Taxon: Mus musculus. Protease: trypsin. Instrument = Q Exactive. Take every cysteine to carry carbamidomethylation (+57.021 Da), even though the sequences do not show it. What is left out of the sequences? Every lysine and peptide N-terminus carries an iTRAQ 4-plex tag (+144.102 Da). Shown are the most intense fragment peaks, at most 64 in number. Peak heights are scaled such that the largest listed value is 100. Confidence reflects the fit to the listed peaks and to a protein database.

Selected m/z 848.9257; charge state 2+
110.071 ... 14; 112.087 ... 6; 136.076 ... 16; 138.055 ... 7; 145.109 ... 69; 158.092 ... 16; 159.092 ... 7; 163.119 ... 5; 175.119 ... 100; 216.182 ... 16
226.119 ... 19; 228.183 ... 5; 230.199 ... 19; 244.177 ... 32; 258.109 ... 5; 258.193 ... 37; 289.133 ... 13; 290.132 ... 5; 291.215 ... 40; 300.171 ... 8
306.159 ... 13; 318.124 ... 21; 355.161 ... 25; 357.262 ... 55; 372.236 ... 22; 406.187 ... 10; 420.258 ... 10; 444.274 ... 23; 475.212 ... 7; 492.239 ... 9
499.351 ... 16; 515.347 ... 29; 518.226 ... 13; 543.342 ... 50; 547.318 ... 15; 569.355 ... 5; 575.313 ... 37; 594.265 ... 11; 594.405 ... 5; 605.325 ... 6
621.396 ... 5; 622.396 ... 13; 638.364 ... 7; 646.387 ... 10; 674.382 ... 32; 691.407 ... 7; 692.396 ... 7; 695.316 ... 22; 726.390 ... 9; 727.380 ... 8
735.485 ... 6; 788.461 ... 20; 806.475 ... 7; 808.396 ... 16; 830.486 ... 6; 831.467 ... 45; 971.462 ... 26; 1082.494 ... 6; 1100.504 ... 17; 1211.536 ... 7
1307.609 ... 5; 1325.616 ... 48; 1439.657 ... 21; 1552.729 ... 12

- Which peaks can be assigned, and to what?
  * 175.12 = y1
* 406.19 = y3
* 594.27 = y5
* 695.32 = y6
* 808.40 = y7
* 971.46 = y8
* 1100.50 = y9
* 1325.62 = y11
* 1439.66 = y12
* 258.19 = b1
* 372.24 = b2
* 726.39 = b5
* 158.09 = y1-NH3
* 318.12 = y2-NH3
* 1082.49 = y9-H2O
* 1211.54 = y10-NH3
* 1307.61 = y11-H2O
* 230.20 = a1
* 290.13 = internal TST
* 355.16 = internal PQE
* 518.23 = internal PQEY
* 112.09 = imm(R-NH3)
* 136.08 = imm(Y)
* 145.11 = tag ion

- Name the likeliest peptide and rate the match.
  LNPQEYLTSTACR
Assignment confidence: firm

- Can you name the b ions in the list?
  b1, b2 and b5.

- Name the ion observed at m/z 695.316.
  The ion at m/z 695.316 is y6, corresponding to the last 6 residues (TSTACR), charge 1+.

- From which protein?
  SWI/SNF complex subunit SMARCC1 (Smarcc1, P97496), residues 499 to 511; it is shared, with other genes numbering 1.